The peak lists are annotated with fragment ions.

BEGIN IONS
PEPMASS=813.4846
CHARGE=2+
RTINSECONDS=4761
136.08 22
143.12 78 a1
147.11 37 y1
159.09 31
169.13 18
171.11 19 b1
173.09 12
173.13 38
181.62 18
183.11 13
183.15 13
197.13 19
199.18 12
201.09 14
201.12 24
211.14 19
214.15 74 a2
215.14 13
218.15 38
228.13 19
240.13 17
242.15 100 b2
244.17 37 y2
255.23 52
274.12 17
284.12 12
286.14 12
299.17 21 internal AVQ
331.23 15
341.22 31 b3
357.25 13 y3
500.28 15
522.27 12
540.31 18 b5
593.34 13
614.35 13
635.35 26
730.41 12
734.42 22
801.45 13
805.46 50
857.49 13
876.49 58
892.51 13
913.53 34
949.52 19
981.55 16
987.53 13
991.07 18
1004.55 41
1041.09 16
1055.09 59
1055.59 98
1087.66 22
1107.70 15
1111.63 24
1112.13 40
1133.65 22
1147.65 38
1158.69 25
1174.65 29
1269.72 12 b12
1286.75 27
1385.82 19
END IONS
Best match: (+57.02)-LAVQAFADALLVIPK, probability 90%
Mods: carbamidomethylation on the N-terminus
Formula: C77H128N18O20
Bond coverage: 7 of 14
Protein match: Chaperonin containing TCP1 subunit 6 (CCT6, Q9VXQ5)
Position in protein: 437-451
Taxon: Drosophila melanogaster
Observed mass: 1624.955 Da
Order not shown by the fragments: Q4-A5, F6-V12

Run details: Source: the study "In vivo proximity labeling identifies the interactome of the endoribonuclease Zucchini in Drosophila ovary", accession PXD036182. Taxonomy: Drosophila melanogaster. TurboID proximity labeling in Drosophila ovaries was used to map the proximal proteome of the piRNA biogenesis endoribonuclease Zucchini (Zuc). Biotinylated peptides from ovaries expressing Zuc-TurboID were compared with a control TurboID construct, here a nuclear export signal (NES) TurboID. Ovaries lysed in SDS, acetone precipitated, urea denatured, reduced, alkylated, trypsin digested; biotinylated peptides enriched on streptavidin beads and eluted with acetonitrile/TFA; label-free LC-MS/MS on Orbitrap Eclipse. Sample conditions: material: ovary; genotype: transgenic Zucchini-TurboID; treatment: bait: Zucchini-TurboID; extract: streptavidin-enriched biotinylated peptides. The enzyme used for digestion was trypsin. Setup: Orbitrap Eclipse, HCD.